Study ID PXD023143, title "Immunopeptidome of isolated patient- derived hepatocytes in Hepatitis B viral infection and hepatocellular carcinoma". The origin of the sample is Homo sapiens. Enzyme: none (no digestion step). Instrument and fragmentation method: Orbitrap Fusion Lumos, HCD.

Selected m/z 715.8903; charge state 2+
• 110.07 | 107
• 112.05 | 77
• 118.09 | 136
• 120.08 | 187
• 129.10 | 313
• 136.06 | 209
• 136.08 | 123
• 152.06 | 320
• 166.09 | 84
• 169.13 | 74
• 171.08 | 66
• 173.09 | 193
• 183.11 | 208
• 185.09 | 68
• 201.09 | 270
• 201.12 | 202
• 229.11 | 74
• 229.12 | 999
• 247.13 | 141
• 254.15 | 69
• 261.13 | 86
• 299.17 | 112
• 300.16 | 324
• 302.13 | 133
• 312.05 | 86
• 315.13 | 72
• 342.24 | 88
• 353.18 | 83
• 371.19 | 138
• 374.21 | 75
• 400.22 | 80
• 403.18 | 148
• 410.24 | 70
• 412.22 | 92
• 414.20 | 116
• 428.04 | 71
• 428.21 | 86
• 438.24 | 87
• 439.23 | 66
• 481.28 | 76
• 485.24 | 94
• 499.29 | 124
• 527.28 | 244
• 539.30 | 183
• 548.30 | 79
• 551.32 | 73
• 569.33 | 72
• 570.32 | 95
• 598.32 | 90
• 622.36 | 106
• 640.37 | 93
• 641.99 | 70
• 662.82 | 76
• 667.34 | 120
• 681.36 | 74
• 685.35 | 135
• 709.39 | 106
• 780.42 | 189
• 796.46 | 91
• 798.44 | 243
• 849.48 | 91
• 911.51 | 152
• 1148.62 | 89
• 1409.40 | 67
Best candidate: LDAAGVASLLTTAEV
Match probability: 0.99
Monoisotopic mass: 1429.7664 Da; Error: -0.3 ppm; Protein: 60 kDa heat shock protein, mitochondrial (HSPD1, P10809); Taxon: Homo sapiens; Measured neutral mass: 1429.766 Da
Fragment assignments:
m/z 118.09: y1
m/z 247.13: y2
m/z 229.12: b2
m/z 300.16: b3
m/z 371.19: b4
m/z 428.21: b5
m/z 527.28: b6
m/z 598.32: b7
m/z 685.35: b8
m/z 798.44: b9
m/z 911.51: b10
m/z 353.18: b4-H2O
m/z 667.34: b8-H2O
m/z 780.42: b9-H2O
m/z 201.12: a2
m/z 400.22: a5
m/z 499.29: a6
m/z 570.32: a7
m/z 299.17: int AAGV
m/z 302.13: int TAE
m/z 315.13: int DAAG
m/z 403.18: int TTAE